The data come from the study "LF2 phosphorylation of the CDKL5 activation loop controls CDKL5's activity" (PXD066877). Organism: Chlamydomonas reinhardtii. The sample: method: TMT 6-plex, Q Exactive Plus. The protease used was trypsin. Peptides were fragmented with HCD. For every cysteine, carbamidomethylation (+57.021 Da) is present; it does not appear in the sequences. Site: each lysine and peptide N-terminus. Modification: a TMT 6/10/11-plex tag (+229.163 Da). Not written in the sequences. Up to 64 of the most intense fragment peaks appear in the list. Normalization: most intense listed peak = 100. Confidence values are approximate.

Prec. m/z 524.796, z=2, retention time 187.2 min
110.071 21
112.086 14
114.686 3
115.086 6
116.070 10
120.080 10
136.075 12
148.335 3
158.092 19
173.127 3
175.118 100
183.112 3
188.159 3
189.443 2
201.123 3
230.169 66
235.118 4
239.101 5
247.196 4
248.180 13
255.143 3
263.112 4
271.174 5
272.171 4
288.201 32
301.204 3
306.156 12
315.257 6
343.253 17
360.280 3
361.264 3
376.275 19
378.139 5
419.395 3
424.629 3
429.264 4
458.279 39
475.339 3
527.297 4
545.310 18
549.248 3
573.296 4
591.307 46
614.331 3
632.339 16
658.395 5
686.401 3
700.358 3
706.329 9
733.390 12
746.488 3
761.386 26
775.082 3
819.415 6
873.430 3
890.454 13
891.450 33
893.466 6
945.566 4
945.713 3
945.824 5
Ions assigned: y1 at 175.118; y2 at 288.201; y5 at 591.307; y6 at 706.329; b1 at 343.253; b2 at 458.279; b3 at 545.310; b4 at 632.339; b5 at 761.386; y1-NH3 at 158.092; y2-NH3 at 271.174; y5-H2O at 573.296; b3-H2O at 527.297; b4-H2O at 614.331; a1 at 315.257; a5 at 733.390; imm. R-NH3 at 112.086; whole tag at 230.169
Proposed sequence: LDSSELR
Assignment confidence: 98%
Molecular formula: C41[13C]4H78N11[15N]O16
Calculated monoisotopic mass: 1047.5763 Da
Intensity explained: 62%
Backbone bonds with an ion: 6 of 6
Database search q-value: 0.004
Source protein: Importin N-terminal domain-containing protein (CHLRE_12g490850v5, A0A2K3D245)